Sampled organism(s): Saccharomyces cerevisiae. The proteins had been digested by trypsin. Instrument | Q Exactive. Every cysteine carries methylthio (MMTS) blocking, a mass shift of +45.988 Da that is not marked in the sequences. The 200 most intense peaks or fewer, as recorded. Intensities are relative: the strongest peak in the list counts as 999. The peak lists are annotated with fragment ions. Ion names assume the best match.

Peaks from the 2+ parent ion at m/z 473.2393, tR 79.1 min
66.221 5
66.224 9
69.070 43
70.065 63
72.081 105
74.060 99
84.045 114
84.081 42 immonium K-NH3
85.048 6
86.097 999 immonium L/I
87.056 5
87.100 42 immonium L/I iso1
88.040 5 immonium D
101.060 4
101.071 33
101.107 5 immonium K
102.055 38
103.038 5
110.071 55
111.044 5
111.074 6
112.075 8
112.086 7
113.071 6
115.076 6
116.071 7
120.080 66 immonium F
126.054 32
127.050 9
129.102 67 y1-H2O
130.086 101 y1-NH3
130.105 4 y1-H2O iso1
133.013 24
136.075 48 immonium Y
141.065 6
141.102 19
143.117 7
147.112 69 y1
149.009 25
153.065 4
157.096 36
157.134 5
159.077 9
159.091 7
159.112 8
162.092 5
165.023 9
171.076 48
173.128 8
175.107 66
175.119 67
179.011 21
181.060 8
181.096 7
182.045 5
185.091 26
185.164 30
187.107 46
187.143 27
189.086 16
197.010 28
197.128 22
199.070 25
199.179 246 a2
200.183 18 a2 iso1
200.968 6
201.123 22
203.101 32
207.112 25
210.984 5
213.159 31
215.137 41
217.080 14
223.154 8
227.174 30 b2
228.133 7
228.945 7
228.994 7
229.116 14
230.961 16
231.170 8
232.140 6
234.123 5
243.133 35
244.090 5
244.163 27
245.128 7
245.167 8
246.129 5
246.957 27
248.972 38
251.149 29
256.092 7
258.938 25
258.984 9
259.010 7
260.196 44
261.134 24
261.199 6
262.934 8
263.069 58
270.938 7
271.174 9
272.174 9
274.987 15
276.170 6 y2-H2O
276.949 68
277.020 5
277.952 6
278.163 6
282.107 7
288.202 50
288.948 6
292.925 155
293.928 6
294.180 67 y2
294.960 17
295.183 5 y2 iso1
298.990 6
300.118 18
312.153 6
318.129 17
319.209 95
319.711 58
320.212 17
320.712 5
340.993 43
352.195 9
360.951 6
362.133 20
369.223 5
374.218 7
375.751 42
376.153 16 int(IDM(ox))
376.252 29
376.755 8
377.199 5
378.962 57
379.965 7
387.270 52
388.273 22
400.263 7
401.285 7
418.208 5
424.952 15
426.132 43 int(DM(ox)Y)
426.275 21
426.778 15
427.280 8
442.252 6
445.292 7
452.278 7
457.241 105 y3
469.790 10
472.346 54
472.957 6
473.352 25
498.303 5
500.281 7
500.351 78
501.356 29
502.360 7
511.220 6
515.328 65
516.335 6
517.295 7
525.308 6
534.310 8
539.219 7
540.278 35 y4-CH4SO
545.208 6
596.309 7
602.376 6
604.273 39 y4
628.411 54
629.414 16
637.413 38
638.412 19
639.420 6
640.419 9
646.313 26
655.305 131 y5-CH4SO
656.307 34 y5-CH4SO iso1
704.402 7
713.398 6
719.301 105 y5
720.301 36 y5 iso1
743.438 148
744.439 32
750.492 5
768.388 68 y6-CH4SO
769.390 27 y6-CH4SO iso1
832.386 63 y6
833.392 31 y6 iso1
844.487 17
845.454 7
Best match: IIDM(ox)YFK
Estimated confidence: almost certain, 99%
Modified residues: oxidation on M4
Error: -3.9 ppm
Bond coverage: 6 of 6
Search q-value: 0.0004
From protein: Probable transporter AQR1 (AQR1, P53943)
Protein positions: 399-405
Species: Saccharomyces cerevisiae
Order not fixed by the main ion series: none